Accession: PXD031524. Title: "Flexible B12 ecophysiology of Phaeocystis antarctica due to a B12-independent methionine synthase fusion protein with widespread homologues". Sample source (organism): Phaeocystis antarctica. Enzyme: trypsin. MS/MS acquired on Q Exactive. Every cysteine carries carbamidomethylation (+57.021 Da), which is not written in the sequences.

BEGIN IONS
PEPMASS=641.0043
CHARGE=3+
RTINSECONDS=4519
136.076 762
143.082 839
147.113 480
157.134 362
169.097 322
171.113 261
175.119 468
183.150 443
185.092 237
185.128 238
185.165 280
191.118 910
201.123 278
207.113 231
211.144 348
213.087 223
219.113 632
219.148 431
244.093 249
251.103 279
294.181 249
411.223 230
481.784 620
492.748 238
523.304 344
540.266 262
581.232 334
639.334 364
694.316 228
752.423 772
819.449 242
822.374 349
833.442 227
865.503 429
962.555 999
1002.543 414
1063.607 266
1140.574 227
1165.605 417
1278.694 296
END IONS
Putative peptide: AAASGGEVLYGLDKELAEK (prob. 0.90)
Chemical formula: C84H137N21O30
Calculated mass: 1919.9840 Da
Protein: Calponin-homology (CH) domain-containing protein (PANT1444_LOCUS6584, A0A7S0EBS0)
Protein positions: 47-65
Taxon: Phaeocystis antarctica
Precursor neutral mass: 1919.991 Da
Order not shown by the fragments: A3-V8, G11-E18
Assignments:
147.113 y1+
1002.543 y9+
1165.605 y10+
1278.694 y11+
143.082 b2+
244.093 internal-GGE
136.076 immonium Y
Looks chimeric with: AFTPLLVETYK/2 at m/z 641.36, with b2+ 219.113, y3+ 411.223, y4+ 540.266, y5+ 639.334, y6+ 752.423, y7+ 865.503, y8+ 962.555, y9+ 1063.607